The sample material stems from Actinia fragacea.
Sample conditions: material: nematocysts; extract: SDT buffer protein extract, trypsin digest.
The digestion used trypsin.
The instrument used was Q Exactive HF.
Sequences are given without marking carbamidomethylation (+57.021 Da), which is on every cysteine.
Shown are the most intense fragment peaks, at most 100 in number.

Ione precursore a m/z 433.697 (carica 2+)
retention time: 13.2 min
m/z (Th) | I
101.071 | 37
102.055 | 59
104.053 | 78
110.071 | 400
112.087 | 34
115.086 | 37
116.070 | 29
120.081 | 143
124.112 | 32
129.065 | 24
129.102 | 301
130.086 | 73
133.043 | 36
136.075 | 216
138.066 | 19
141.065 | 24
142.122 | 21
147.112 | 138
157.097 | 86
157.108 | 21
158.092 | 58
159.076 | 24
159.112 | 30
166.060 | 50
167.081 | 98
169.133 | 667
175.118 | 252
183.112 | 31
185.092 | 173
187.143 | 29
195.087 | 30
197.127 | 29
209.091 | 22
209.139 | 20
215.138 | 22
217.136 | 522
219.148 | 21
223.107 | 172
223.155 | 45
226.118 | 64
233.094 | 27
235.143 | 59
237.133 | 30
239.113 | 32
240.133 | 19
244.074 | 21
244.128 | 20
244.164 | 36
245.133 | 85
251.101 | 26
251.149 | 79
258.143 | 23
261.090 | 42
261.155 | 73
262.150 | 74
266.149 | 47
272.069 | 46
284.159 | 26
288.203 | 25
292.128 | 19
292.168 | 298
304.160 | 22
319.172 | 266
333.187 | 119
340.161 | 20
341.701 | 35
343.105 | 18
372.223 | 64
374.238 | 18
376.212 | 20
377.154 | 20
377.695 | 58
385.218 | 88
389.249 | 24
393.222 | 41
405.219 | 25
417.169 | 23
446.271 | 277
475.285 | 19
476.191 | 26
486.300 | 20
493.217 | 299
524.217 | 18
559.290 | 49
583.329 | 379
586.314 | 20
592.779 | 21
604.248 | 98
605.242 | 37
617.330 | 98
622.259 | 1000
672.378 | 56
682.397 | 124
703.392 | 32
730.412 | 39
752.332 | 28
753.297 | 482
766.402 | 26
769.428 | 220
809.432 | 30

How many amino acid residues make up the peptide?
Residue count: 7.

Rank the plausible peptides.
  LMECASR - 0.99

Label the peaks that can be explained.
Imm-E at 102.055, Imm-M at 104.053, Imm-R-NH3 at 112.087, Imm-C(cam) at 133.043, y(1)-H2O at 157.108, y(1)-NH3 at 158.092, y(1) at 175.118, a(2) at 217.136, b(2) at 245.133, y(2) at 262.150, y(3) at 333.187, y(6)++ at 377.154, y(4)-NH3 at 476.191, y(4) at 493.217, y(5)-H2O at 604.248, b(5) at 605.242, y(5) at 622.259, y(6) at 753.297

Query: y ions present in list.
y1, y2, y3, y4, y5 and y6.